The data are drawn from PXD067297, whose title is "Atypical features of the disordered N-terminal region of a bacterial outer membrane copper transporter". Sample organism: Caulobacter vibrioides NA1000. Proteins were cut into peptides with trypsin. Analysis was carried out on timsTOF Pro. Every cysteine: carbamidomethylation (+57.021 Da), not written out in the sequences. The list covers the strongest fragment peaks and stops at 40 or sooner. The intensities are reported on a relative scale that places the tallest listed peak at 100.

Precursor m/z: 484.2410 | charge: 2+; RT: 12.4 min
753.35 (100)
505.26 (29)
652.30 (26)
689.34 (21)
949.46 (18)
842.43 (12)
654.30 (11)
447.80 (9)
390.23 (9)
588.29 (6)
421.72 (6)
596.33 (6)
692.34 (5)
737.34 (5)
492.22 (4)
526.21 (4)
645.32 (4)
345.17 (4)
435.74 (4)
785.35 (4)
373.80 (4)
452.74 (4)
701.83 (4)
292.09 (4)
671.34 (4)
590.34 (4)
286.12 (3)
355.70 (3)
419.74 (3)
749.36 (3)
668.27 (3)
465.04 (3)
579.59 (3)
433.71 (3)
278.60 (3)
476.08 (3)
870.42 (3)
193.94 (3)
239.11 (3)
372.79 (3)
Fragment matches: y4+ 390.23; y5+ +N[Deamidated] 505.26; y6+ +M[Oxidation] 652.30; y7+ +T 753.35; y8++ +L 433.71; y7-CH4SO+ 689.34
Top candidate: TLTM[Oxidation]N[Deamidated]GVSK, probability 98%
Elemental formula: C39H70N10O16S
Error: -1.8 ppm
Bonds covered: 5 of 8
Observed mass: 966.467 Da
Residues the ladder does not order: G6-K9